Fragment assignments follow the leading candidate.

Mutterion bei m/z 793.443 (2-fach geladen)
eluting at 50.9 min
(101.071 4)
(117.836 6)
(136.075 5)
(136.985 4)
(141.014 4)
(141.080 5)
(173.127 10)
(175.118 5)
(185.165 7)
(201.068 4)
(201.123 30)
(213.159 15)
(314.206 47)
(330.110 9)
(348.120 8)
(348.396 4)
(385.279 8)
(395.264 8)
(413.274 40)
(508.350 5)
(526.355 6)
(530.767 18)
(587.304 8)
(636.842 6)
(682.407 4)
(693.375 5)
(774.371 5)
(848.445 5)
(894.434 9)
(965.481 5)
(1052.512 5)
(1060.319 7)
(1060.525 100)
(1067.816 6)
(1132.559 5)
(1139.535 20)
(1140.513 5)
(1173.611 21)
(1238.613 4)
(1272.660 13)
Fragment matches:
101.071: imm(Q)
173.127: a2
185.165: internal-VI-CO
201.123: b2
213.159: internal-VI
314.206: b3
385.279: a4
395.264: b4-H2O
413.274: b4
508.350: b5-H2O
526.355: b5
530.767: y9^2
587.304: y10^2
636.842: y11^2
693.375: y12^2
848.445: y7
1060.525: y9
1173.611: y10
1272.660: y11
Leading candidate: TVIVIPDTQSQEKK (prob. 90%)
PTMs: none
Elemental formula: C69H120N18O24
Calculated mass: 1584.8723 Da
Share of listed intensity explained: 73%
Measured neutral mass: 1584.871 Da
Likely co-fragmented peptide: MSEVSSASVNQSGFR [z=2] - y1 175.118, b3 348.120, y8 894.434, y9 965.481, y10 1052.512, y11 1139.535, y12 1238.613

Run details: Sample organism: Marchantia polymorpha. The sample: run type: fraction series; material: thallus with rhizoids; pooled conditions: Tak-1, Tak-2, Mpfer-1, Mpmri-1; extract: strong cation exchange fractionation; fraction: SCX fraction 6. Protease: trypsin. Acquisition details: instrument Q Exactive Plus, fragmentation HCD.